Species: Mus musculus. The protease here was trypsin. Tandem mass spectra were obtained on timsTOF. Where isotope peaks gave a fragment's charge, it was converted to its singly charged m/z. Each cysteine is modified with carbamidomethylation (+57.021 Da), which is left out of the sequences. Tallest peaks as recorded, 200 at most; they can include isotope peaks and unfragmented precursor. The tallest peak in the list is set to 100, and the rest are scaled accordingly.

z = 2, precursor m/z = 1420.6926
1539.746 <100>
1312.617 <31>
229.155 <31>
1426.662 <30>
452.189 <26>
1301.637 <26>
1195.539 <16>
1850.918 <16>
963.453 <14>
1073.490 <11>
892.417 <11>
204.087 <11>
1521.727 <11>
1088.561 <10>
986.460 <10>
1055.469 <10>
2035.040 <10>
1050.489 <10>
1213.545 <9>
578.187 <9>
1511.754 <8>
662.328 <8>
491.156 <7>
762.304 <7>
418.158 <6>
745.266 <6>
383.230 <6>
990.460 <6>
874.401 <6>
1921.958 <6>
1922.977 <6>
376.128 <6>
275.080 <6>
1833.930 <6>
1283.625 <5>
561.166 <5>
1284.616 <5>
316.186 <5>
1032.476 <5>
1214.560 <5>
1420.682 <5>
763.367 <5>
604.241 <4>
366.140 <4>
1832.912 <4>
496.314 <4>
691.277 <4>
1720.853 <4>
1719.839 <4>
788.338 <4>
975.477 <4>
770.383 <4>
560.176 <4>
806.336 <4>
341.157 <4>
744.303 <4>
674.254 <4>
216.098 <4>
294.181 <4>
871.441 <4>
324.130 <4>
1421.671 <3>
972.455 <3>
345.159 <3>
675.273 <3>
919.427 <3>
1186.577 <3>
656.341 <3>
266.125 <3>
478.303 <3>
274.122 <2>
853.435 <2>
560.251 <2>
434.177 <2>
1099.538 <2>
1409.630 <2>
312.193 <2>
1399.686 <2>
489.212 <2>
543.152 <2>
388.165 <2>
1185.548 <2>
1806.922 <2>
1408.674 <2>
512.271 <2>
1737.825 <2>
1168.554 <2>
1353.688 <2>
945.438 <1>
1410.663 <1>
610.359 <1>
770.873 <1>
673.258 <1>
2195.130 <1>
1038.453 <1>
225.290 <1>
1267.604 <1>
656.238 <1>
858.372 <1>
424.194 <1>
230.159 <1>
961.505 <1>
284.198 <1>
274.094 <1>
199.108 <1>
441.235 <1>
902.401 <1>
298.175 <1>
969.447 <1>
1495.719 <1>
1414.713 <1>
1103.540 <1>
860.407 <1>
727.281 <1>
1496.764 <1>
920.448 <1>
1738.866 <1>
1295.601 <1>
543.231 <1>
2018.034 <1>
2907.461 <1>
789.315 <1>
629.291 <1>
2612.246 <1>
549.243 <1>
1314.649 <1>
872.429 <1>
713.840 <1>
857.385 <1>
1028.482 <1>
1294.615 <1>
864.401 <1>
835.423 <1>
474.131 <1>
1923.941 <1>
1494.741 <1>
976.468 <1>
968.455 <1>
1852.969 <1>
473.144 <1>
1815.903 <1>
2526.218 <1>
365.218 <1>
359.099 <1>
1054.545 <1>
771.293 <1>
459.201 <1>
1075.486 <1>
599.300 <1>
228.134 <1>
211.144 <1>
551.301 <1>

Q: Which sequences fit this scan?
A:
1. ADHQPLTEASYVNLPTIALCNTDSPL | 99%

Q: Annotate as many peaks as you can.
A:
229.155 → y2
316.186 → y3
806.336 → y7
919.427 → y8
990.460 → y9
1103.540 → y10
1301.637 → y12
1414.713 → y13
324.130 → b3
452.189 → b4
549.243 → b5
662.328 → b6
763.367 → b7
892.417 → b8
963.453 → b9
1050.489 → b10
1213.545 → b11
1312.617 → b12
1426.662 → b13
713.840 → b13^2+
1539.746 → b14
770.383 → b14^2+
1737.825 → b16
1850.918 → b17
1921.958 → b18
961.505 → b18^2+
2035.040 → b19
2612.246 → b24
211.144 → y2-H2O
298.175 → y3-H2O
788.338 → y7-H2O
789.315 → y7-NH3
902.401 → y8-NH3
972.455 → y9-H2O
1186.577 → y11-H2O
1283.625 → y12-H2O
1511.754 → y14-NH3
434.177 → b4-H2O
874.401 → b8-H2O
945.438 → b9-H2O
1032.476 → b10-H2O
1195.539 → b11-H2O
1294.615 → b12-H2O
1295.601 → b12-NH3
1408.674 → b13-H2O
1409.630 → b13-NH3
1521.727 → b14-H2O
1719.839 → b16-H2O
860.407 → b16-H2O^2+
1832.912 → b17-H2O
1833.930 → b17-NH3
2018.034 → b19-NH3
424.194 → a4
1185.548 → a11
1284.616 → a12
199.108 → int PT
216.098 → int NT
228.134 → int NL
266.125 → int HQ
274.122 → int LC
275.080 → int CN
294.181 → int PLT-H2O
312.193 → int PLT
345.159 → int ALC
376.128 → int CNT
383.230 → int PTIA
388.165 → int LCN
418.158 → int NTDS
441.235 → int PLTE
459.201 → int ALCN
489.212 → int LCNT
491.156 → int CNTD
496.314 → int PTIAL
512.271 → int PLTEA
599.300 → int PLTEAS
656.341 → int PTIALC
230.159 → y2 isotope
1720.853 → b16-H2O isotope
1922.977 → b18 isotope

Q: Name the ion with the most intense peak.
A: That's b14 at m/z 1539.746, in other words the first 14 residues (ADHQPLTEASYVNL), charge 1+.

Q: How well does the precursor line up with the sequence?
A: The calculated value is m/z 1420.6922, and the resulting error is +0.3 ppm.

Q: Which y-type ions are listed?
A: y2, y3, y7, y8, y9, y10, y12 and y13.